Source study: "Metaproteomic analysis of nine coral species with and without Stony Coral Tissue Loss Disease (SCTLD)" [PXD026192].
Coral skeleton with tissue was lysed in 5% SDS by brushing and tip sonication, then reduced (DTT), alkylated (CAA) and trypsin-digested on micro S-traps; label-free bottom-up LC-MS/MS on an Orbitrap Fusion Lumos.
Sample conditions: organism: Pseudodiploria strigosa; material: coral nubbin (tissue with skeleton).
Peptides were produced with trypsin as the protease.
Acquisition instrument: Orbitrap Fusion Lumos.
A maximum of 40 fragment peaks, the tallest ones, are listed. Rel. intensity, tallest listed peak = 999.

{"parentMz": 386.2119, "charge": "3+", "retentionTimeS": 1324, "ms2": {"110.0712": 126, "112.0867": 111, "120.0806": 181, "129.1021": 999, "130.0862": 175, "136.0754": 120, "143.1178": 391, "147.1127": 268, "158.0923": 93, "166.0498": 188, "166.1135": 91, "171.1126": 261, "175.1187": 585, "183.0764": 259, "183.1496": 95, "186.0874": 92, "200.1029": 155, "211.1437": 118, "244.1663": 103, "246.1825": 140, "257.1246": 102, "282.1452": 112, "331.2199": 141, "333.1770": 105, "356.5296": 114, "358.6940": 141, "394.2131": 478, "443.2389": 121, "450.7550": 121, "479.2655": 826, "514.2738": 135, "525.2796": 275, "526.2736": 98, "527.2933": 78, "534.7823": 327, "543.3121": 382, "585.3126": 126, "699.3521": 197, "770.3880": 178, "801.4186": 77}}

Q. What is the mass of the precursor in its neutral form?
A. Taking the proton mass 1.00728 off the m/z and then multiplying by 3 gives 1155.614 Da.

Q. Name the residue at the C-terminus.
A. It is arginine (R).

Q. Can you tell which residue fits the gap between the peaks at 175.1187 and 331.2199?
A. The separation is 156.1012, consistent with arginine (R) at residue mass 156.1011.

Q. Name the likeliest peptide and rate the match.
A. AQGLANAAERR
How sure: 99%

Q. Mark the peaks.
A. 479.27: y9++; 175.12: y1; 394.21: y7++; 143.12: int(GL-CO); 534.78: y10-NH3++; 171.11: int(GL); 183.08: b2-NH3; 699.35: y6-NH3; 770.39: y7-NH3; 200.10: b2; 331.22: y2; 358.69: y6++; 514.27: y4-NH3; 585.31: y5-NH3; 443.24: y3-NH3; 450.76: y8++; 112.09: imm. R-NH3; 257.12: b3; 158.09: y1-NH3; 186.09: int(QG); 166.11: y2++

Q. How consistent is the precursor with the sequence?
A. Computed m/z 386.2109, giving +2.6 ppm error.

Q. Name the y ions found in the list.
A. y1, y2, y6, y7, y8 and y9.